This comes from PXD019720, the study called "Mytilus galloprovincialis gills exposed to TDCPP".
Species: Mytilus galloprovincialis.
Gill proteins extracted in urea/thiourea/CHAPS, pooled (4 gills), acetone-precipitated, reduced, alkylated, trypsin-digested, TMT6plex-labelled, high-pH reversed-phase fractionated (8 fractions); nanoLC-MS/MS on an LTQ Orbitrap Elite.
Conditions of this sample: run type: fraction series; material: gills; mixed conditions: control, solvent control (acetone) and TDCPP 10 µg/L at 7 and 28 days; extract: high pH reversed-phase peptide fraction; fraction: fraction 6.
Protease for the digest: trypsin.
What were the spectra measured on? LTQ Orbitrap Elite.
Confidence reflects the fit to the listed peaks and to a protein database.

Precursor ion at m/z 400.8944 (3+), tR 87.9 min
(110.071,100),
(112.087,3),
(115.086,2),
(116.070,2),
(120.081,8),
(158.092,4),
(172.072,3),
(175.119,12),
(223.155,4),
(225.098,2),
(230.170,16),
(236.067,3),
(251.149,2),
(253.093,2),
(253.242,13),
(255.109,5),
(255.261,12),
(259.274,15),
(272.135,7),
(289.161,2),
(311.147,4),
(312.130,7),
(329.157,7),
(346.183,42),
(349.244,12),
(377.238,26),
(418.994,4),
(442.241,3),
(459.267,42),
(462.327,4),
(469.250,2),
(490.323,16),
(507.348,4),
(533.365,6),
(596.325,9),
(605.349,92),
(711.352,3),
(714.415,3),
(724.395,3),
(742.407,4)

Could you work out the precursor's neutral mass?
1199.661 Da [(m/z − 1.00728) × 3].

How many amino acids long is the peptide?
Peptide length = 8 residues.

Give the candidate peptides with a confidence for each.
[TMT6plex]-FLDHLGNR (99%)

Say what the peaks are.
175.119 → y1
289.161 → y2
346.183 → y3
459.267 → y4
596.325 → y5
711.352 → y6
377.238 → b1
490.323 → b2
605.349 → b3
742.407 → b4
158.092 → y1-NH3
272.135 → y2-NH3
329.157 → y3-NH3
442.241 → y4-NH3
724.395 → b4-H2O
349.244 → a1
462.327 → a2
714.415 → a4
172.072 → internal-GN
223.155 → internal-HL-CO
225.098 → internal-DH-CO
251.149 → internal-HL
253.093 → internal-DH
110.071 → imm. H
112.087 → imm. R-NH3
120.081 → imm. F
230.170 → cleaved tag